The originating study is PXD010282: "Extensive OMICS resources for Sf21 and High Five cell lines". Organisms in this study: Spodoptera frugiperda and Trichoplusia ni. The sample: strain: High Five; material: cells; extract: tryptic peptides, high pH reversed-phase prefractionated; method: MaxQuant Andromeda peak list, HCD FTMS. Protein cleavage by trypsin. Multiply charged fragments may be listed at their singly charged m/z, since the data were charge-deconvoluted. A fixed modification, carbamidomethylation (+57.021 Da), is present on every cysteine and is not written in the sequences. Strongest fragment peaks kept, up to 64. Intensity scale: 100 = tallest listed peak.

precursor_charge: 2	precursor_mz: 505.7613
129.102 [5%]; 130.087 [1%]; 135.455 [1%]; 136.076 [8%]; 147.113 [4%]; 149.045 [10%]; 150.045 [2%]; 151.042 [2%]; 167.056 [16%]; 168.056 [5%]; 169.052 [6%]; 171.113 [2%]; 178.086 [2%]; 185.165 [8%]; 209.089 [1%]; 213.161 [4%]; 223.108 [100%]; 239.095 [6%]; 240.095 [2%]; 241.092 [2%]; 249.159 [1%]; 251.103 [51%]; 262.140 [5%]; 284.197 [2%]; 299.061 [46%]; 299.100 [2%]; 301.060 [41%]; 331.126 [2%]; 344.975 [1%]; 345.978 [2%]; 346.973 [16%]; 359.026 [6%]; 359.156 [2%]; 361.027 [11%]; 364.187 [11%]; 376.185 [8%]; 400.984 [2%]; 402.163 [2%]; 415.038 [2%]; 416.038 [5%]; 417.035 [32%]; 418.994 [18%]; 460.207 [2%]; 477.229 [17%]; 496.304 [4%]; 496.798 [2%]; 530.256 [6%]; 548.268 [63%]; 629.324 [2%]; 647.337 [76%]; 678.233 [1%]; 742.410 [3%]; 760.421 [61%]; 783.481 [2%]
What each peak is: 147.113 y(1) +K; 262.140 y(2) +D; 376.185 y(3) +N; 477.229 y(4) +T; 548.268 y(5) +A; 647.337 y(6) +V; 760.421 y(7) +I; 251.103 b(2) +SY; 364.187 b(3) +I; 129.102 y(1)-H2O; 130.087 y(1)-NH3; 359.156 y(3)-NH3; 460.207 y(4)-NH3; 530.256 y(5)-H2O; 629.324 y(6)-H2O; 742.410 y(7)-H2O; 223.108 a(2); 171.113 internal-VA; 185.165 internal-IV-CO; 213.161 internal-IV; 284.197 internal-IVA; 331.126 internal-TND; 402.163 internal-ATND; 136.076 imm Y
Candidate: SYIVATNDK
How sure: 0.99
Alternatives: nothing close
Modified residues: none; Monoisotopic mass: 1009.5080 Da; Backbone bonds with an ion: 7 of 8; Species: Trichoplusia ni; Measured neutral mass: 1009.508 Da